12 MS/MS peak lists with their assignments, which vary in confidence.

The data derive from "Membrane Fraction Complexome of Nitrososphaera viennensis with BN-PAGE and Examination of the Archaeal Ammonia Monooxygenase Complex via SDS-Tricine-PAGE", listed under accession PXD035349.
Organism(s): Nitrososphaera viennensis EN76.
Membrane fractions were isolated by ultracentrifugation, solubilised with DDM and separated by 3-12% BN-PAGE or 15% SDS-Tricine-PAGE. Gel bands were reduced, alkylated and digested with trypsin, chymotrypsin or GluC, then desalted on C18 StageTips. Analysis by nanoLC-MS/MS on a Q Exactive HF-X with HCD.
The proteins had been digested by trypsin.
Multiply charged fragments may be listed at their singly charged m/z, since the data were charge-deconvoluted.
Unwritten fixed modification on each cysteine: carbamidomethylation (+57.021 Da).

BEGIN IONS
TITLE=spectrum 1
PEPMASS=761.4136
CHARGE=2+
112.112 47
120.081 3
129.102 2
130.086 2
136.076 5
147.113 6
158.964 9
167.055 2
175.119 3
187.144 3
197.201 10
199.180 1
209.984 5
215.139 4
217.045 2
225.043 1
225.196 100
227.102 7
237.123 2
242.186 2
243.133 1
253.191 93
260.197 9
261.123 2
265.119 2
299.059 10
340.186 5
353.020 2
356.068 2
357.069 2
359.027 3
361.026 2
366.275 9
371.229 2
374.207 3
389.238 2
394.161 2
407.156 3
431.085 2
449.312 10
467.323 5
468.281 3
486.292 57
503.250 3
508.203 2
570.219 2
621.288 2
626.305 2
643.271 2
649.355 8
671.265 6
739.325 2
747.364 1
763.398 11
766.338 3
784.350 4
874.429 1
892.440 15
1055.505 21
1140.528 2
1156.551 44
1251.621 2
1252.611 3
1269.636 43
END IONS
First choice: [Delta:H(2)C(2)]-ILITYENYPELK [likely, 80%]
Fragment annotation:
* 112.112 = a1
* 129.102 = y1-H2O
* 130.086 = y1-NH3
* 136.076 = Y immonium
* 147.113 = y1
* 187.144 = internal IT-CO
* 215.139 = internal IT
* 225.196 = a2
* 227.102 = internal PE
* 237.123 = internal TY-CO
* 242.186 = y2-H2O
* 243.133 = internal EL
* 253.191 = b2
* 260.197 = y2
* 261.123 = internal YP
* 265.119 = internal TY
* 340.186 = internal PEL
* 366.275 = b3
* 371.229 = y3-H2O
* 389.238 = y3
* 394.161 = internal TYE
* 407.156 = internal YEN
* 449.312 = b4-H2O
* 467.323 = b4
* 468.281 = y4-H2O
* 486.292 = y4
* 503.250 = internal YPEL
* 508.203 = internal TYEN
* 570.219 = internal YENY
* 649.355 = y5
* 763.398 = y6
* 874.429 = y7-H2O
* 892.440 = y7
* 1055.505 = y8
* 1156.551 = y9
* 1251.621 = y10-H2O
* 1252.611 = y10-NH3
* 1269.636 = y10

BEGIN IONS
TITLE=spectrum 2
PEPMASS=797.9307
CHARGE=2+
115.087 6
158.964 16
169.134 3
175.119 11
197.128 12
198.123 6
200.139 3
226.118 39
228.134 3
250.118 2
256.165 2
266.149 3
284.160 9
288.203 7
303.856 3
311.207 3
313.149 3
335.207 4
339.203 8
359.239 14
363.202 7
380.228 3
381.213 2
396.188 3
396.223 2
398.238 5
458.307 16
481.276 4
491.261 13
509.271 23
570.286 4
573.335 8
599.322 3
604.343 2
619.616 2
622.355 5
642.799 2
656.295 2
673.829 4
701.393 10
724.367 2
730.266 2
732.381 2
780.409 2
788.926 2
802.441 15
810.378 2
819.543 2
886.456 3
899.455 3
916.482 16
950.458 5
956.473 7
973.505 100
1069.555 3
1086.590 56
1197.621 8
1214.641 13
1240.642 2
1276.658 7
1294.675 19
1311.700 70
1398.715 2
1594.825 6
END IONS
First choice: [Delta:H(2)C(2)]-LGSPQLGNTQDVALR [very likely, 85%]
Share of listed intensity explained: 83%
Bond coverage: 13 of 14
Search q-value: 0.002
Protein's organism: Nitrososphaera viennensis
Order not fixed by the main ion series: L1-G2
Fragment annotation:
* 169.134 = a2
* 175.119 = y1
* 197.128 = b2
* 198.123 = internal PQ-CO
* 226.118 = internal PQ
* 256.165 = a3
* 266.149 = b3-H2O
* 284.160 = b3
* 288.203 = y2
* 313.149 = internal SPQ
* 339.203 = internal PQL
* 359.239 = y3
* 363.202 = b4-H2O
* 381.213 = b4
* 396.223 = internal PQLG
* 458.307 = y4
* 481.276 = a5
* 491.261 = b5-H2O
* 509.271 = b5
* 573.335 = y5
* 604.343 = b6-H2O
* 622.355 = b6
* 701.393 = y6
* 788.926 = p-H2O^2+
* 802.441 = y7
* 899.455 = y8-NH3
* 916.482 = y8
* 956.473 = y9-NH3
* 973.505 = y9
* 1069.555 = y10-NH3
* 1086.590 = y10
* 1197.621 = y11-NH3
* 1214.641 = y11
* 1294.675 = y12-NH3
* 1311.700 = y12

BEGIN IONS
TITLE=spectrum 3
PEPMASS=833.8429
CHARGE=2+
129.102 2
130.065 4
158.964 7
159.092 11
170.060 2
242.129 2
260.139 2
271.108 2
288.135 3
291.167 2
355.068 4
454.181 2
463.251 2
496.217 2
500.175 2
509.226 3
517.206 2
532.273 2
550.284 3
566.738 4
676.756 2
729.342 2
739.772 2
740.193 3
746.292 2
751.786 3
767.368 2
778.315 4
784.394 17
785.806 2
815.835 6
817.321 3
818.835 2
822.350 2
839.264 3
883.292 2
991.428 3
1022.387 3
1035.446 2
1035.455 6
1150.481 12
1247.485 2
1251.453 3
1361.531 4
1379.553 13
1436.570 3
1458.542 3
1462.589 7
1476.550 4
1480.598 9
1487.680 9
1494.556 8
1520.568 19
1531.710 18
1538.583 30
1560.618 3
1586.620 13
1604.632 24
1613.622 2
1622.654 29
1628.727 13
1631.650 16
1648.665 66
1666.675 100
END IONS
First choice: WTNDDNVPHSATSGK with a calcium ion in place of two protons (+37.947 Da) (unlocalised) [very likely, 90%]
Protein's organism: Nitrososphaera viennensis
Fragment annotation:
* 129.102 = y1-H2O
* 159.092 = W immonium
* 260.139 = a2
* 288.135 = b2
* 291.167 = y3
* 463.251 = y5
* 500.175 = b4-NH3
* 517.206 = b4
* 532.273 = y6-H2O
* 550.284 = y6
* 566.738 = y11-H2O^2+
* 751.786 = b14-H2O^2+
* 767.368 = y8-NH3
* 784.394 = y8
* 883.292 = b7
* 1150.481 = y11
* 1361.531 = y13-H2O
* 1379.553 = y13
* 1462.589 = y14-H2O
* 1480.598 = y14
* 1520.568 = b14
* 1666.675 = p

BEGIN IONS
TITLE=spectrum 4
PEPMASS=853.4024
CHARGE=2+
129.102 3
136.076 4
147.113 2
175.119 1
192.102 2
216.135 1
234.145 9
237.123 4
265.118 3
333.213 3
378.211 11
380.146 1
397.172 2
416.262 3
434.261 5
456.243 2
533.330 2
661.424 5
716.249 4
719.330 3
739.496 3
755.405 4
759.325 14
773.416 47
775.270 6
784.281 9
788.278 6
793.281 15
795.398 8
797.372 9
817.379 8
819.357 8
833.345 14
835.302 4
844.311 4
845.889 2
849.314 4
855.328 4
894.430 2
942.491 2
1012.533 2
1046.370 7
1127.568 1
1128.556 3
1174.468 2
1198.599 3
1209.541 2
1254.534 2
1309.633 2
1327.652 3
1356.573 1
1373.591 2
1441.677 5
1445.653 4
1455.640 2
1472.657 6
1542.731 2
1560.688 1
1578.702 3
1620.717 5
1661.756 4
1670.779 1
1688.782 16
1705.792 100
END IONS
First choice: YTDQADASGNKVTVSK plus a sodium ion in place of a proton (+21.982 Da), site not determined [very likely, 90%]
Protein's organism: Nitrososphaera viennensis
Fragment annotation:
* 129.102 = y1-H2O
* 136.076 = Y immonium
* 147.113 = y1
* 216.135 = y2-H2O
* 234.145 = y2
* 237.123 = a2
* 265.118 = b2
* 333.213 = y3
* 380.146 = b3
* 434.261 = y4
* 533.330 = y5
* 661.424 = y6
* 716.249 = b6
* 1127.568 = y11
* 1198.599 = y12
* 1254.534 = b12-H2O
* 1309.633 = y13-NH3
* 1356.573 = b13-NH3
* 1373.591 = b13
* 1441.677 = y14
* 1455.640 = b14-NH3
* 1472.657 = b14
* 1542.731 = y15
* 1705.792 = p

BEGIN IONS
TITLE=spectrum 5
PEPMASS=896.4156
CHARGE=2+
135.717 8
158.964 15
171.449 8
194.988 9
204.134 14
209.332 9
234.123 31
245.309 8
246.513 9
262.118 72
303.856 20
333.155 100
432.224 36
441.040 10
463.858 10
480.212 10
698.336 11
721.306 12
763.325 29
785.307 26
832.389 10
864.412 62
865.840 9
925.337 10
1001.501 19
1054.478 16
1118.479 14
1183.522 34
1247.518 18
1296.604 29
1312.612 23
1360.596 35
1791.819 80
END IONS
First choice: NFAVIEGYIPADM[Oxidation]EGK and a sodium ion in place of a proton (+21.982 Da), position not fixed by the fragments [very likely, 90%]
Protein's organism: Nitrososphaera viennensis
Fragment annotation:
* 204.134 = y2
* 234.123 = a2
* 262.118 = b2
* 333.155 = b3
* 432.224 = b4
* 480.212 = y4
* 721.306 = y7-CH4SO
* 785.307 = y7
* 864.412 = p-CH4SO^2+
* 1054.478 = y10-CH4SO
* 1118.479 = y10
* 1183.522 = y11-CH4SO
* 1247.518 = y11
* 1296.604 = y12-CH4SO
* 1312.612 = b12
* 1360.596 = y12
* 1791.819 = p

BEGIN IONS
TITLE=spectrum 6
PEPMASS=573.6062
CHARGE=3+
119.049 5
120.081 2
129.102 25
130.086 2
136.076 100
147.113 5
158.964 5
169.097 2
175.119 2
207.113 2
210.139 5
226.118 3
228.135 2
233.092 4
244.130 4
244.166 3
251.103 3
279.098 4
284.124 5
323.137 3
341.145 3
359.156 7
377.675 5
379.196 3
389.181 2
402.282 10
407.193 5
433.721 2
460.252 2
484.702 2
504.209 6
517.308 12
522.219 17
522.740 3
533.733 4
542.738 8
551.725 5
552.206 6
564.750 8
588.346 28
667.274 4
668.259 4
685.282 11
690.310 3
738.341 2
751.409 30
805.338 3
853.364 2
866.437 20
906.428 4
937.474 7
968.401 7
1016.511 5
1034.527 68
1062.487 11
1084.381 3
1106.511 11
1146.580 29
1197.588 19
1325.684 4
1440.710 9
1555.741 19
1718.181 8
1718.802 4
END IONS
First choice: YN[Deamidated]DKYPADYADRVK [near certain, 98%]
Share of listed intensity explained: 74%
Bond coverage: 12 of 13
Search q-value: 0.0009
Protein's organism: Nitrososphaera viennensis
Order not fixed by the main ion series: R12-V13
Fragment annotation:
* 129.102 = y1-H2O
* 130.086 = y1-NH3
* 136.076 = Y immonium
* 147.113 = y1
* 169.097 = internal PA
* 244.130 = internal DK
* 251.103 = a2
* 279.098 = b2
* 284.124 = internal PAD
* 359.156 = internal N[Deamidated]DK
* 402.282 = y3
* 407.193 = internal DKY
* 433.721 = y7^2+
* 460.252 = internal KYPA
* 484.702 = b8^2+
* 504.209 = b4-H2O
* 517.308 = y4
* 522.219 = b4
* 588.346 = y5
* 667.274 = b5-H2O
* 668.259 = b5-NH3
* 685.282 = b5
* 751.409 = y6
* 853.364 = b7
* 866.437 = y7
* 937.474 = y8
* 968.401 = b8
* 1016.511 = y9-H2O
* 1034.527 = y9
* 1197.588 = y10
* 1325.684 = y11
* 1440.710 = y12
* 1555.741 = y13
* 1718.802 = p

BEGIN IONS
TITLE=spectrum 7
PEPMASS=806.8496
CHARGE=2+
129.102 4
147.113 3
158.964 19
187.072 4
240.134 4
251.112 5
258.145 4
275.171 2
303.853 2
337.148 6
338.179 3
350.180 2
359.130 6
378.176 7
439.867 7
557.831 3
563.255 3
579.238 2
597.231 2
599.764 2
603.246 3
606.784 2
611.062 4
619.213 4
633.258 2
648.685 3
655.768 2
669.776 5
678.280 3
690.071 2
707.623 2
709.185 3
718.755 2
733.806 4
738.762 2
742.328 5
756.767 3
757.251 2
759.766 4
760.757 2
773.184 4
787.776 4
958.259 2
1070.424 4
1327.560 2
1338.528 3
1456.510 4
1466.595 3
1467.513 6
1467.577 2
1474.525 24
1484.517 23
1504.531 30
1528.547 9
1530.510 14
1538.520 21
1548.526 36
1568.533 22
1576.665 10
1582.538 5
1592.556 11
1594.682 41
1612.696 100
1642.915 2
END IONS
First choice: EGVEKEEEEEQQK plus a sodium ion in place of a proton (+21.982 Da), site not determined [toss-up, 40%]
Fragment annotation:
* 129.102 = y1-H2O
* 147.113 = y1
* 187.072 = b2
* 258.145 = a3
* 275.171 = y2
* 597.231 = b10-NH3^2+
* 599.764 = y9^2+
* 655.768 = y10-NH3^2+
* 669.776 = b11^2+
* 733.806 = b12^2+
* 742.328 = y12^2+
* 1070.424 = y8
* 1327.560 = y10
* 1338.528 = b11
* 1466.595 = b12
* 1612.696 = p

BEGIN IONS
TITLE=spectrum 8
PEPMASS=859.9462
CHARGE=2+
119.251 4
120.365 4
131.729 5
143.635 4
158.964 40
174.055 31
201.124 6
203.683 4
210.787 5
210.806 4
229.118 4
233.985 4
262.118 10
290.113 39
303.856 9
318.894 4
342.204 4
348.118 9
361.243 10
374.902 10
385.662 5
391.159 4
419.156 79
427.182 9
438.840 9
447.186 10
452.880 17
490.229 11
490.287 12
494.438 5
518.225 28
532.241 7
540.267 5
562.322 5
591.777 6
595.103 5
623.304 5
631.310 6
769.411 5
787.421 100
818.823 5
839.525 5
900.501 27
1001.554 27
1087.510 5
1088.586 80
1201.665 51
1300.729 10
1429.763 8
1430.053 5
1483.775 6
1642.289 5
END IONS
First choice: AW[Dioxidation]EVLSTLPEAELTK [very likely, 90%]
Share of listed intensity explained: 72%
Bond coverage: 9 of 14
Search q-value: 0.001
Protein's organism: Nitrososphaera viennensis
Order not fixed by the main ion series: A1-W2, P9-A11, L13-K15
Fragment annotation:
* 201.124 = internal LS
* 229.118 = internal EV
* 262.118 = a2
* 290.113 = b2
* 342.204 = internal EVL
* 348.118 = internal W[Dioxidation]E
* 361.243 = y3
* 391.159 = a3
* 419.156 = b3
* 427.182 = internal PEAE
* 447.186 = internal W[Dioxidation]EV
* 490.229 = a4
* 490.287 = y4
* 518.225 = b4
* 540.267 = internal PEAEL
* 631.310 = b5
* 769.411 = y7-H2O
* 787.421 = y7
* 900.501 = y8
* 1001.554 = y9
* 1088.586 = y10
* 1201.665 = y11
* 1300.729 = y12
* 1429.763 = y13

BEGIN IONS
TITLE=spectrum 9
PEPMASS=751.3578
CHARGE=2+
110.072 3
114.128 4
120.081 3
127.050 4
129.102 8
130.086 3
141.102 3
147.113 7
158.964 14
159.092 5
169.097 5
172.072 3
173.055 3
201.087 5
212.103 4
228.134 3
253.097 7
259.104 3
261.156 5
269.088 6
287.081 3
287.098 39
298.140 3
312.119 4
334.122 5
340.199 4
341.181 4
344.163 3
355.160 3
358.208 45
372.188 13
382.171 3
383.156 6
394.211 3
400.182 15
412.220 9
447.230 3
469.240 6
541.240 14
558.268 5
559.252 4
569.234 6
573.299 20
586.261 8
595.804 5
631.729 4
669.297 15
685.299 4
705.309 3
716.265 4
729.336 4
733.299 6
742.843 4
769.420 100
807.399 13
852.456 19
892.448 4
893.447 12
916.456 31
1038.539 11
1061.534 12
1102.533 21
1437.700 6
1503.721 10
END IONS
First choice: N[Deamidated]GNLWM[Oxidation]PVSQPNK [toss-up, 60%]; alternatively NGN[Deamidated]LWM[Oxidation]PVSQPNK [long shot, 35%]
Protein's organism: Nitrososphaera viennensis
Fragment annotation for the first candidate:
* 129.102 = y1-H2O
* 130.086 = y1-NH3
* 147.113 = y1
* 159.092 = W immonium
* 172.072 = internal GN
* 173.055 = b2
* 212.103 = internal PN
* 228.134 = internal NL
* 259.104 = a3
* 261.156 = y2
* 269.088 = b3-H2O
* 287.098 = b3
* 334.122 = internal WM[Oxidation]
* 340.199 = y3-H2O
* 341.181 = y3-NH3
* 344.163 = internal M[Oxidation]PV
* 358.208 = y3
* 372.188 = a4
* 382.171 = b4-H2O
* 383.156 = b4-NH3
* 400.182 = b4
* 412.220 = internal PVSQ
* 469.240 = y4-NH3
* 558.268 = a5
* 569.234 = b5-NH3
* 573.299 = y5
* 586.261 = b5
* 669.297 = b6-CH4SO
* 716.265 = b6-NH3
* 733.299 = b6
* 742.843 = p-NH3^2+
* 769.420 = y7
* 852.456 = y8-CH4SO
* 916.456 = y8
* 1038.539 = y9-CH4SO
* 1102.533 = y9

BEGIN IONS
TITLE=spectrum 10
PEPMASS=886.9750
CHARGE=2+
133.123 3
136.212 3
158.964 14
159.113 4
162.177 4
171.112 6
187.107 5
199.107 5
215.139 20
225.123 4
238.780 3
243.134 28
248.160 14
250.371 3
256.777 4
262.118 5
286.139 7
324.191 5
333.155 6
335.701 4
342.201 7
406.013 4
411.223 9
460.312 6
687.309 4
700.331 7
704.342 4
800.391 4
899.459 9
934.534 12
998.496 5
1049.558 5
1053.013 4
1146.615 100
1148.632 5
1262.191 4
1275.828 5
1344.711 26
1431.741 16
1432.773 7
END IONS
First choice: ELVSPTPN[Deamidated]NFNVLVTK [very likely, 95%]
Share of listed intensity explained: 74%
Bond coverage: 8 of 15
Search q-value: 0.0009
Protein's organism: Nitrososphaera viennensis
Order not fixed by the main ion series: E1-L2, P5-T6, N9-V12, L13-V14, T15-K16
Fragment annotation:
* 159.113 = internal VS-CO
* 171.112 = internal PT-CO
* 187.107 = internal VS
* 199.107 = internal PT
* 215.139 = a2
* 225.123 = b2-H2O
* 243.134 = b2
* 248.160 = y2
* 262.118 = internal NF
* 286.139 = internal SPT
* 324.191 = b3-H2O
* 342.201 = b3
* 411.223 = b4-H2O
* 460.312 = y4
* 687.309 = internal PN[Deamidated]NFNV
* 934.534 = y8
* 1049.558 = y9
* 1146.615 = y10
* 1344.711 = y12
* 1431.741 = y13

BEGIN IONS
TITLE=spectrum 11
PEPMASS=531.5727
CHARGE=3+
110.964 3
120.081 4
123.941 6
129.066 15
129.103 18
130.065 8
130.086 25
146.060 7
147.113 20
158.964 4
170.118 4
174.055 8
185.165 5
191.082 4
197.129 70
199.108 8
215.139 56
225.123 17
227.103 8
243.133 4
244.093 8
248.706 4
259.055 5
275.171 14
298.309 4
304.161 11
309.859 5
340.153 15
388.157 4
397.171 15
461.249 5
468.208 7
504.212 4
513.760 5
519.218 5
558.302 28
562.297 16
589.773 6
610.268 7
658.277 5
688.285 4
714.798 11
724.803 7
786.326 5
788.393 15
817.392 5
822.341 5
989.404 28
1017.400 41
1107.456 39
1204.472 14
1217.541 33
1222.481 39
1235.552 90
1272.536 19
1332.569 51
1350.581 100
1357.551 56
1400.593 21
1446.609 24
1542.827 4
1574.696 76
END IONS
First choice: EIDGAWVPEPWGAK + a calcium ion in place of two protons (+37.947 Da) (site open) [very likely, 90%]
Protein's organism: Nitrososphaera viennensis
Fragment annotation:
* 129.066 = internal GA
* 129.103 = y1-H2O
* 130.086 = y1-NH3
* 147.113 = y1
* 197.129 = internal VP
* 215.139 = a2
* 225.123 = b2-H2O
* 243.133 = b2
* 244.093 = internal DGA
* 275.171 = y3
* 340.153 = b3-H2O
* 397.171 = b4-H2O
* 461.249 = y4
* 468.208 = b5-H2O
* 558.302 = y5
* 589.773 = y10^2+
* 822.341 = y7
* 1017.400 = b9-H2O
* 1217.541 = y11-H2O
* 1235.552 = y11
* 1332.569 = y12-H2O
* 1350.581 = y12
* 1357.551 = b12-H2O
* 1446.609 = b13

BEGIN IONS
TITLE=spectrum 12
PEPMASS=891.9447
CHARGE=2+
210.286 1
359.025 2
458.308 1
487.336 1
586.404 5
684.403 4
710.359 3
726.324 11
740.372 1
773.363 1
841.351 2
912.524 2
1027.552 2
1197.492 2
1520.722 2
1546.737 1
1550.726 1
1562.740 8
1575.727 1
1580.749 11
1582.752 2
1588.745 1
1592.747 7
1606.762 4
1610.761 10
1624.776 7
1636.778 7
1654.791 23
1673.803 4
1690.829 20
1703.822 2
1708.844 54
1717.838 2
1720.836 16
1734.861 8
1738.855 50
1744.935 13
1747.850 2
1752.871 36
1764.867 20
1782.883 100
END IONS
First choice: FASPQLGNTQDVALRK and a calcium ion in place of two protons (+37.947 Da), position not fixed by the fragments [long shot, 35%]
Fragment annotation:
* 487.336 = y4
* 586.404 = y5
* 1197.492 = b11
* 1546.737 = y14-H2O
* 1636.778 = b15
* 1782.883 = p